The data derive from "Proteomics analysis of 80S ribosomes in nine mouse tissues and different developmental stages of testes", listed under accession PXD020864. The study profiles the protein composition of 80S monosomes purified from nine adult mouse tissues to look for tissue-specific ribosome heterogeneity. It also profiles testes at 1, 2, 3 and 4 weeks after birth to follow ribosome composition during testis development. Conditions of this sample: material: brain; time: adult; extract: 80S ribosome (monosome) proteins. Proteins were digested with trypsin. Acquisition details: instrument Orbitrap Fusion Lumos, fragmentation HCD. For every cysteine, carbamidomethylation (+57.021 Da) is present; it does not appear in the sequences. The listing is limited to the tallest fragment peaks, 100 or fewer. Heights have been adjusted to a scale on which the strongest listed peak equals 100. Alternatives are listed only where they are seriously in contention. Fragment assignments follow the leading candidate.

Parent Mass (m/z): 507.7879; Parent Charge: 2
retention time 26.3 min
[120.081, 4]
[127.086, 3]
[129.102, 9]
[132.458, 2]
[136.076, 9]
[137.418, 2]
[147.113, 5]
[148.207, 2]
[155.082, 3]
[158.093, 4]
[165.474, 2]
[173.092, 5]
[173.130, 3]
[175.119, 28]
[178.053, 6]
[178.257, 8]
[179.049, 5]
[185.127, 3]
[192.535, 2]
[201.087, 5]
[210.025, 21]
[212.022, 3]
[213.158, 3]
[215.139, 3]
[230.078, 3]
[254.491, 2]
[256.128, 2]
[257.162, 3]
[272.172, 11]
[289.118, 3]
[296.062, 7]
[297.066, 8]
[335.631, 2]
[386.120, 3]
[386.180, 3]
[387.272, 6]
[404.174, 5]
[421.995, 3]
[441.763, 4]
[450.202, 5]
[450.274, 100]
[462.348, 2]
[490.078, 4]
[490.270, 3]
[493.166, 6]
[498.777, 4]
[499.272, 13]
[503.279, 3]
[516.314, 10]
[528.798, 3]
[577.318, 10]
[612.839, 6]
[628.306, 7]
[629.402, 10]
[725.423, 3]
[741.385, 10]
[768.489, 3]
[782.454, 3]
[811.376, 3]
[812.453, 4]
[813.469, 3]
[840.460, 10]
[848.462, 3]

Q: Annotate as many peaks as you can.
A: y1-NH3+ at 158.093, y1+ at 175.119, internal LV at 213.158, b2+ at 230.078, y2-NH3+ at 257.162, b3+ at 386.180, y3+ at 387.272, y7-NH3++ at 441.763, y7++ at 450.274, p-H2O++ at 498.777, b4+ at 499.272, y4+ at 516.314, b5+ at 628.306, y5+ at 629.402, b6+ at 741.385, b7+ at 840.460

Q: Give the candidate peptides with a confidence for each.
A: DNRIELVR (confident)

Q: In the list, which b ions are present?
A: b2, b3, b4, b5, b6 and b7.

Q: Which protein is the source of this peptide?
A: Cell adhesion molecule 2 (Cadm2, Q8BLQ9), residues 74 to 81.